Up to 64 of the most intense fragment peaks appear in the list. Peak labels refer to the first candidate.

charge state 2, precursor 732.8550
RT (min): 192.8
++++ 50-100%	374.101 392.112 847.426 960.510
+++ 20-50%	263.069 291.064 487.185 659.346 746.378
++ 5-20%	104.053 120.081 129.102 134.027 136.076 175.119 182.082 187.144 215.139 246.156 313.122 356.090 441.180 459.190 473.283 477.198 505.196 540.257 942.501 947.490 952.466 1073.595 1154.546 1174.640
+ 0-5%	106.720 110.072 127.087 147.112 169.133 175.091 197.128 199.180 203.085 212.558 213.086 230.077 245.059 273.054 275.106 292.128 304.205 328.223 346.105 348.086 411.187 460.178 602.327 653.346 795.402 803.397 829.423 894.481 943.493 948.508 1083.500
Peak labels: 134.027 = a1+; 175.119 = y1+; 187.144 = internal TI-CO; 197.128 = internal TI-H2O; 215.139 = internal TI; 246.156 = y2+; 263.069 = a2+; 273.054 = b2-H2O+; 291.064 = b2+; 328.223 = internal TIL; 374.101 = b3-H2O+; 392.112 = b3+; 473.283 = y4+; 477.198 = a4+; 487.185 = b4-H2O+; 505.196 = b4+; 602.327 = y5+; 659.346 = y6+; 746.378 = y7+; 829.423 = y8-H2O+; 847.426 = y8+; 942.501 = y9-H2O+; 960.510 = y9+; 1073.595 = y10+; 1174.640 = y11+
Possible identities: {"C[Carboxymethyl]ETILTSGENLAR": "99%"}
Mods: carboxymethylation on C1 | Formula: C59H101N17O24S | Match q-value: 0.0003 | From protein: Glutathione S-transferase LANCL1 (LANCL1, F7EEA2)

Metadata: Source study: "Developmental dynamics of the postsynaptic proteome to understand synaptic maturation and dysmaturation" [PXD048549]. The study covers Callithrix jacchus and Mus musculus. Protein cleavage by trypsin. Recorded with HCD fragmentation (instrument: Q Exactive HF-X).